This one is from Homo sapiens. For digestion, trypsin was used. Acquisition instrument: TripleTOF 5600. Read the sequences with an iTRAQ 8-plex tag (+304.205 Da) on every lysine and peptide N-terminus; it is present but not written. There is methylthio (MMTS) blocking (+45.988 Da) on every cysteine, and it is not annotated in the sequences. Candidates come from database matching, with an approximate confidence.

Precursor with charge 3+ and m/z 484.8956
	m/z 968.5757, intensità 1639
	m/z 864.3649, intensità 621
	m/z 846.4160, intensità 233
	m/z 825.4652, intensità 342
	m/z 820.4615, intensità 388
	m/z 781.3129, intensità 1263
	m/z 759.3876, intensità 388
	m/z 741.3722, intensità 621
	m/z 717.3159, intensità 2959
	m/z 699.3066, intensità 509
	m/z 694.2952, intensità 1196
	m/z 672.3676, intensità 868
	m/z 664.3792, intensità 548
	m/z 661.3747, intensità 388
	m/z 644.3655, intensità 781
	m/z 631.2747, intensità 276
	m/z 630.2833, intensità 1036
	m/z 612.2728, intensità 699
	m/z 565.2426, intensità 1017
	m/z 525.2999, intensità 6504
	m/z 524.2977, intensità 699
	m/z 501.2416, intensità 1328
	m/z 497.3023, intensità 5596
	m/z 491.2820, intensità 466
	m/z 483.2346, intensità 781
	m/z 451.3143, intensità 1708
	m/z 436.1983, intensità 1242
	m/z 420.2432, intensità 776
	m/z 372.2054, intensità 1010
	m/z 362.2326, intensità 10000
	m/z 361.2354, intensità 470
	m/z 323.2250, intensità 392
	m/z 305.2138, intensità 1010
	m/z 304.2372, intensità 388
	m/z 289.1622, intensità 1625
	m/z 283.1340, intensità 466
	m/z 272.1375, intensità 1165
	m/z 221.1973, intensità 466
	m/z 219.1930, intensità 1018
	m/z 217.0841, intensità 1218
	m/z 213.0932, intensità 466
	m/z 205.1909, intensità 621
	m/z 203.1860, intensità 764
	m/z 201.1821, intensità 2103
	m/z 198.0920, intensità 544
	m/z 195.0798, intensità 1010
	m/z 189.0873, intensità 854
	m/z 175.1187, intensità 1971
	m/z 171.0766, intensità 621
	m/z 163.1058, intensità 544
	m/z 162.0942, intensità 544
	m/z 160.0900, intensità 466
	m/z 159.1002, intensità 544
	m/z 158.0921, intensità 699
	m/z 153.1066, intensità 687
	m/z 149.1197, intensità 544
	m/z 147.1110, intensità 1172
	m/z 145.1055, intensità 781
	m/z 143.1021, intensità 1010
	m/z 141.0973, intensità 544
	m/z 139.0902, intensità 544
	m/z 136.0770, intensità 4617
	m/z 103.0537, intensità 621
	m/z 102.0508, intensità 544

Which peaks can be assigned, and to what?
175.1187 → y1 +R
289.1622 → y2 +N
436.1983 → y3 +M[Oxidation]
565.2426 → y4 +E
694.2952 → y5 +E
781.3129 → y6 +S
362.2326 → b1 +G
525.2999 → b2 +Y
672.3676 → b3 +F
759.3876 → b4 +S
158.0921 → y1-17
272.1375 → y2-17
501.2416 → y4-64
630.2833 → y5-64
717.3159 → y6-64
497.3023 → a2
644.3655 → a3
189.0873 → internal SE-28
217.0841 → internal SE
136.0770 → imm. Y
305.2138 → tag ion

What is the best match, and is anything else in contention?
GYFSEEM[Oxidation]NR
Estimated confidence: 99%